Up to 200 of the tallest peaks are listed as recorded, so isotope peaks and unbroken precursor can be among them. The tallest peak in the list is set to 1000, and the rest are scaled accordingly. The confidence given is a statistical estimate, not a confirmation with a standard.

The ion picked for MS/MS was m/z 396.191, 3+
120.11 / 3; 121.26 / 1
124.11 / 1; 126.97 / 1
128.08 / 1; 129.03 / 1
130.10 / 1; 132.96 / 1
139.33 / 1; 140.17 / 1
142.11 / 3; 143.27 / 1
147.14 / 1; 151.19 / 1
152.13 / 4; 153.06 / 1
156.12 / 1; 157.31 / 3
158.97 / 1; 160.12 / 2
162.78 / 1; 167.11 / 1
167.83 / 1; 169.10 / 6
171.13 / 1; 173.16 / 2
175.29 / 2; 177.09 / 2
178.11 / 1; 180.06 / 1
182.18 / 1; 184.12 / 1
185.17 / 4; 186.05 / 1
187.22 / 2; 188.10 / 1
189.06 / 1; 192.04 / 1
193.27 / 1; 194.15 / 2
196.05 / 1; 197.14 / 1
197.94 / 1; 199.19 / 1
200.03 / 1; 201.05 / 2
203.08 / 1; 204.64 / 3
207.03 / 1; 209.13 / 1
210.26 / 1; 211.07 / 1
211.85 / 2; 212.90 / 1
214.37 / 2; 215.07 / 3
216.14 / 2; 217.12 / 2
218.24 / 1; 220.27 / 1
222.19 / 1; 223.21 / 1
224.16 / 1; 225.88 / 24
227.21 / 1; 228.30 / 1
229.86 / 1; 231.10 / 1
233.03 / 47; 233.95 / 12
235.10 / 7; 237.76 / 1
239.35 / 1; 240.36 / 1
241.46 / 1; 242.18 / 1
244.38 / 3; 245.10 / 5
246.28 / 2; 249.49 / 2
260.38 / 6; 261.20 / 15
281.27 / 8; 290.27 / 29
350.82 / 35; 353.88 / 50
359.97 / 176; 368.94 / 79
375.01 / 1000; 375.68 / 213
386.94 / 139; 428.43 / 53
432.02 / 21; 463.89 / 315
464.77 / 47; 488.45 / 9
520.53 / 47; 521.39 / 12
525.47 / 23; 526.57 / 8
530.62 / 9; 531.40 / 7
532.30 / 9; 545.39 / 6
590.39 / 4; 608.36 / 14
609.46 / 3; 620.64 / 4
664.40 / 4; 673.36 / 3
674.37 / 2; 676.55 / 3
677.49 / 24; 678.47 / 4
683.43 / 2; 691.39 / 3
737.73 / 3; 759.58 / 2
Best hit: M(ox)LAFEEM(ox)RK
Estimated confidence: 0.99
Modified residues: oxidation on M1 and oxidation on M7 | Bonds covered: 4 of 8 | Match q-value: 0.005 | Organism: Homo sapiens | Residues the ladder does not order: M1-L2, F4-E5, M7-K9
Labelled peaks: 463.89 [y7^2], 359.97 [b6-18^2], 428.43 [y6^2], 233.03 [a2], 290.27 [y4^2], 225.88 [y3^2]

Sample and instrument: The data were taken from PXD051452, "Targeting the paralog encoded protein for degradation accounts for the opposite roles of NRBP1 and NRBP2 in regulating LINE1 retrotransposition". Derived from Homo sapiens. Proteins were proteolysed with trypsin. Fragment masses are of low resolution, good to about 0.5 m/z.